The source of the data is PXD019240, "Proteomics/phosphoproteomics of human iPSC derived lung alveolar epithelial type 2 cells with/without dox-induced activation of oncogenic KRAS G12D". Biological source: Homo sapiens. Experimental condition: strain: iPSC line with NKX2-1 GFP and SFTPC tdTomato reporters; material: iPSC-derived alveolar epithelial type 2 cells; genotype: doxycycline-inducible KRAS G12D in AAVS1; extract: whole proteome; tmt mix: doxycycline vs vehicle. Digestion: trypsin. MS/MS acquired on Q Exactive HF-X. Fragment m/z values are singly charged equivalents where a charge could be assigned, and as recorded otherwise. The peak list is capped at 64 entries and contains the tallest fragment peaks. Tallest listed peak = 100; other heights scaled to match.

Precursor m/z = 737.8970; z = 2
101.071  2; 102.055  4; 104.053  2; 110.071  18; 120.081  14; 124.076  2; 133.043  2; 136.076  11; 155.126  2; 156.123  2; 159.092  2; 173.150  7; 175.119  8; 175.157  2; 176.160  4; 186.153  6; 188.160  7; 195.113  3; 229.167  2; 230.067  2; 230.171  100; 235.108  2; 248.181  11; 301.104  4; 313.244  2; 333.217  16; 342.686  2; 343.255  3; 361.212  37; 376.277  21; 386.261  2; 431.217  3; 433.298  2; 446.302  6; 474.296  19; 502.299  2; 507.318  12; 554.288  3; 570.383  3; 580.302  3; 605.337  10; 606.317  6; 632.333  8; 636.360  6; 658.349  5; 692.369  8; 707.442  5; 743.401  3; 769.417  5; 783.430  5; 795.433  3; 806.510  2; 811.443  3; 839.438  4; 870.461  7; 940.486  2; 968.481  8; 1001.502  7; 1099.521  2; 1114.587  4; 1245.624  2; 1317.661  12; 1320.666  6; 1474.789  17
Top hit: (+229.16)-MIMSFEMK(+229.16)
Confidence: high, 99%
Molecular formula: C60[13C]8H113N11[15N]2O16S3
Monoisotopic mass: 1473.7799 Da
Precursor mass error: -0.3 ppm
Intensity explained: 63%
Bond coverage: 7 of 7
Protein: U2 snRNP-associated SURP motif-containing protein (U2SURP, O15042)
Stretches of unproven order: none
Peak labels: Imm-E at 102.055, Imm-M at 104.053, Imm-F at 120.081, whole tag at 230.171, a1 at 333.217, b1 at 361.212, y1 at 376.277, a2 at 446.302, b2 at 474.296, y2 at 507.318, b3 at 605.337, y3 at 636.360, b4 at 692.369, y4 at 783.430, a5 at 811.443, b5 at 839.438, y5 at 870.461, a6 at 940.486, b6 at 968.481, y6 at 1001.502, b7 at 1099.521, y7 at 1114.587, p at 1474.789